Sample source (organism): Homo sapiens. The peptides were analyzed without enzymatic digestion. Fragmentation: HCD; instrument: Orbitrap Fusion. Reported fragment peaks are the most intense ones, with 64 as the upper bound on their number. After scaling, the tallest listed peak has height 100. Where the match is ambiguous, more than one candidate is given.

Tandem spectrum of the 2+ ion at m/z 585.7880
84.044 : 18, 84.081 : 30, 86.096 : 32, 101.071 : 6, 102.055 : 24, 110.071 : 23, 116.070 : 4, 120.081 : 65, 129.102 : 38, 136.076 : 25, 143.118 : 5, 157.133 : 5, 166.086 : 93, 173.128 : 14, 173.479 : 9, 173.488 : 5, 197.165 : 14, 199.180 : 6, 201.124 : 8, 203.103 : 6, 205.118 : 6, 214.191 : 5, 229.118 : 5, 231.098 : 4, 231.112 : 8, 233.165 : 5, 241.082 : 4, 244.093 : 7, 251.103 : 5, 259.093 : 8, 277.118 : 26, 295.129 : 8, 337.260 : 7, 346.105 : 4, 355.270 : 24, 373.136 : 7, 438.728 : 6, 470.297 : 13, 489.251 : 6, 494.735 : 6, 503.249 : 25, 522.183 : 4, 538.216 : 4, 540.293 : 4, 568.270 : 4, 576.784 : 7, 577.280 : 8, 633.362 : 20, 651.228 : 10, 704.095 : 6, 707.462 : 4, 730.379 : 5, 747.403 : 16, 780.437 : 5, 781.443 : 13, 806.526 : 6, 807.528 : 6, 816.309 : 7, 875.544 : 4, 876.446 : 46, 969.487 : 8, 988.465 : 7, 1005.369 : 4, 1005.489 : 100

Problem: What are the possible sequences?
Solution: KIIDYNEEF
How sure: 99%

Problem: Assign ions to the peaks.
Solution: 166.086 y1, 295.129 y2, 538.216 y4, 816.309 y6, 355.270 b3, 470.297 b4, 633.362 b5, 747.403 b6, 876.446 b7, 438.728 b7 2+, 1005.489 b8, 503.249 b8 2+, 277.118 y2-H2O, 337.260 b3-H2O, 730.379 b6-NH3, 988.465 b8-NH3, 494.735 b8-NH3 2+, 214.191 a2, 576.784 prec-H2O 2+, 577.280 prec-NH3 2+, 201.124 int(ID-CO), 229.118 int(ID), 231.098 int(EE-CO), 241.082 int(EE-H2O), 244.093 int(NE), 259.093 int(EE), 373.136 int(NEE), 522.183 int(DYNE), 84.044 immonium E-H2O, 84.081 immonium K-NH3, 86.096 immonium L/I, 102.055 immonium E, 120.081 immonium F, 136.076 immonium Y

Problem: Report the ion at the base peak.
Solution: The signal at m/z 1005.489 is annotated b8: the first 8 residues (KIIDYNEE), charge 1+.

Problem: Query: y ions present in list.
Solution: y1, y2, y4 and y6.

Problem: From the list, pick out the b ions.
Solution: b3, b4, b5, b6, b7 and b8.

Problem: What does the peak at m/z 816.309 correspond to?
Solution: m/z 816.309 is identified as y6, representing the last 6 residues (DYNEEF), charge 1+.